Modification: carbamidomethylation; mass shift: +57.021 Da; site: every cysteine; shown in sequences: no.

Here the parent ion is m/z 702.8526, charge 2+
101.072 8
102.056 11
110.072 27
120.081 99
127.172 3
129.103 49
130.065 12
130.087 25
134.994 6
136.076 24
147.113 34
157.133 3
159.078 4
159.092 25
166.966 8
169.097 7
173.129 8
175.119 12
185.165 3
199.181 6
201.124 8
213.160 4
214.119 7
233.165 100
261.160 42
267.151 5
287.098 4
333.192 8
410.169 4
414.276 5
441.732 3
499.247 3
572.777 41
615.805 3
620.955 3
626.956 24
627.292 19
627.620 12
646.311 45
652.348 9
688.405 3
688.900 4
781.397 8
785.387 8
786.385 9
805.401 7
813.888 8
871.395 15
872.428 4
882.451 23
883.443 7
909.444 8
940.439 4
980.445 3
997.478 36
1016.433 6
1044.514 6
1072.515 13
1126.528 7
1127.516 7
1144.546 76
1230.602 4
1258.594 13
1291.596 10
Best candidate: LFFDTERYWK [almost certain, 99%]
Calculated mass: 1403.6874 Da; Precursor mass error: +2.3 ppm; From protein: 5-hydroxyisourate hydrolase (Urah, Q9CRB3); Residues: 68-77; Observed mass: 1403.691 Da
Identified fragments: 102.06 -> imm. E, 120.08 -> imm. F, 129.10 -> y1-H2O, 130.09 -> y1-NH3, 136.08 -> imm. Y, 147.11 -> y1, 159.09 -> imm. W, 233.17 -> a2, 261.16 -> b2, 333.19 -> y2, 410.17 -> internal FFD, 441.73 -> y6++, 499.25 -> y7++, 572.78 -> y8++, 646.31 -> y9++, 781.40 -> y5, 882.45 -> y6, 909.44 -> b7, 980.45 -> y7-NH3, 997.48 -> y7, 1044.51 -> a8, 1072.52 -> b8, 1126.53 -> y8-H2O, 1127.52 -> y8-NH3, 1144.55 -> y8, 1230.60 -> a9, 1258.59 -> b9

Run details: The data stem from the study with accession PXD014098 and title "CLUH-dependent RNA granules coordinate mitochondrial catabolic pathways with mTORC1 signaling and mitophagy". The sample is from Mus musculus. Sample details: material: primary hepatocytes; genotype: liver-specific Cluh knockout. Digested with trypsin. Precursors were fragmented using HCD; instrument: Q Exactive.